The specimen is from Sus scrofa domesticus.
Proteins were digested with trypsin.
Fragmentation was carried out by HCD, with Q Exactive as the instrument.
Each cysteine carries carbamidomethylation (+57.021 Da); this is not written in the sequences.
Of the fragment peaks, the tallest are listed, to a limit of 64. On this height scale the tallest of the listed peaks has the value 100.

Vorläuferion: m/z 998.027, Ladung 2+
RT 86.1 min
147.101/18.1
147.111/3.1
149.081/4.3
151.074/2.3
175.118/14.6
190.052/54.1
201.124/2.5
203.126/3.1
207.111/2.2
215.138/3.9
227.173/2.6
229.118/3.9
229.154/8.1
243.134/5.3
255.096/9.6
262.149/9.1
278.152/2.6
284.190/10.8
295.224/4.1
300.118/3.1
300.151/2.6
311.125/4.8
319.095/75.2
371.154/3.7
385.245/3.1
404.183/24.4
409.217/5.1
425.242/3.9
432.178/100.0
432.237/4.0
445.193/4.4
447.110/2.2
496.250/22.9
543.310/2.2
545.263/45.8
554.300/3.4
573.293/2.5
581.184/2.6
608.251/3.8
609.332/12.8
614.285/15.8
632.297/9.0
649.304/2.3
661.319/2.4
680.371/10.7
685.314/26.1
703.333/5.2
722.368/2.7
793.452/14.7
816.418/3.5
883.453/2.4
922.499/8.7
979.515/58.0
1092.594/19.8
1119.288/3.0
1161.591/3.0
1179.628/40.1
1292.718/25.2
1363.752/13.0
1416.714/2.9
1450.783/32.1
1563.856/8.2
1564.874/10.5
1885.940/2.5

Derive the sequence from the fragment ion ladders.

With a charge of 2+, the precursor at m/z 998.027 amounts to 1994.039 Da as a neutral molecule.

The y ions, taken from the C-terminus, build up from water plus a proton (19.018):
y1 175.118: +156.100 = R
y2 262.149: +87.031 = S
y3 409.217: +147.068 = F
y4 496.250: +87.033 = S
y5 609.332: +113.082 = L/I
y6 680.371: +71.039 = A
y7 793.452: +113.081 = L/I
y8 922.499: +129.047 = E
y9 979.515: +57.016 = G
y10 1092.594: +113.079 = L/I
y11 1179.628: +87.034 = S
y12 1292.718: +113.090 = L/I
y13 1363.752: +71.034 = A
y14 1450.783: +87.031 = S
y15 1563.856: +113.073 = L/I
The last y ion falls 431.19 short of MH+, which corresponds to a stretch that the mass alone does not identify

Take a proton (1.007) as the start and read the b series from the N-terminus:
b1 190.052: +189.045 = M(+15.99) with the terminal +42.01
b2 319.095: +129.043 = E
b3 432.178: +113.083 = L/I
b4 545.263: +113.085 = L/I
b5 632.297: +87.034 = S
b6 703.333: +71.036 = A
b7 816.418: +113.085 = L/I

This spectrum was matched to (+42.01)-M(+15.99)ELLSALSLGELALSFSR, which has a computed mass of 1994.039 Da. The masses do not tell L from I, so that choice is not read from the ladders.

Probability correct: 99%
Interpreted peaks: 175.118 y1, 190.052 b1, 201.124 LS internal, 215.138 EL-CO internal, 227.173 LL internal, 243.134 EL internal, 255.096 b2-CH4SO, 262.149 y2, 319.095 b2, 385.245 LLSA internal, 404.183 a3, 409.217 y3, 432.178 b3, 496.250 y4, 545.263 b4, 609.332 y5, 614.285 b5-H2O, 632.297 b5, 680.371 y6, 685.314 b6-H2O, 703.333 b6, 793.452 y7, 816.418 b7, 922.499 y8, 979.515 y9, 1092.594 y10, 1179.628 y11, 1292.718 y12, 1363.752 y13, 1450.783 y14, 1563.856 y15